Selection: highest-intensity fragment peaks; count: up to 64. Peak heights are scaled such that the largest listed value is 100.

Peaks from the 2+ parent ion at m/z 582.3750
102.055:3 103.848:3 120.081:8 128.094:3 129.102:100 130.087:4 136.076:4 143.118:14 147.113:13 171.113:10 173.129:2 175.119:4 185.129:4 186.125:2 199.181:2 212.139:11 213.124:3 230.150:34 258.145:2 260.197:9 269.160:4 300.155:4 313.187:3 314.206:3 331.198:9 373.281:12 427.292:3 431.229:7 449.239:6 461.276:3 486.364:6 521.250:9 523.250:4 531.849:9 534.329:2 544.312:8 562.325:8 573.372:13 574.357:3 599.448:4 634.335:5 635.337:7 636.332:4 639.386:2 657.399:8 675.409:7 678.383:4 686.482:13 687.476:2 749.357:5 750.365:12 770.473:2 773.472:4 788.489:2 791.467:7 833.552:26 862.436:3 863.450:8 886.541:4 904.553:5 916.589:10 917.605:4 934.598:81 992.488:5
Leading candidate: TKTFSLILLK
Assignment confidence: 99%
Mods: none
Formula: C56H98N12O14
Monoisotopic mass: 1162.7325 Da
Precursor error: +2.5 ppm
Intensity explained: 69%
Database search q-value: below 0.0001
Measured neutral mass: 1162.735 Da
Order not shown by the fragments: none
Marked peaks:
  129.102 y1-H2O
  934.598 y8
  230.150 b2
  833.552 y7
  686.482 y6
  147.113 y1
  573.372 precursor-H2O++
  373.281 y3
  212.139 b2-H2O
  916.589 y8-H2O
  331.198 b3
  531.849 y9++
  260.197 y2
  120.081 immonium F
  791.467 b7
  486.364 y4
  449.239 int(TFSL)
  904.553 b8
  130.087 y1-NH3
  599.448 y5
  886.541 b8-H2O
  678.383 b6
  313.187 b3-H2O
  461.276 int(FSLI)
  427.292 int(SLIL)
  213.124 b2-NH3
  314.206 int(SLI)

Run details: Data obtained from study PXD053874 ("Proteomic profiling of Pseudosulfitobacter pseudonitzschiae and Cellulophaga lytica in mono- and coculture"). Species in the dataset: Cellulophaga lytica and Pseudosulfitobacter pseudonitzschiae. Conditions of this sample: material: cells from agar colonies; medium: RMAR agar (1.2% agar). For digestion, trypsin was used. Acquisition details: instrument Orbitrap Exploris 480, fragmentation HCD.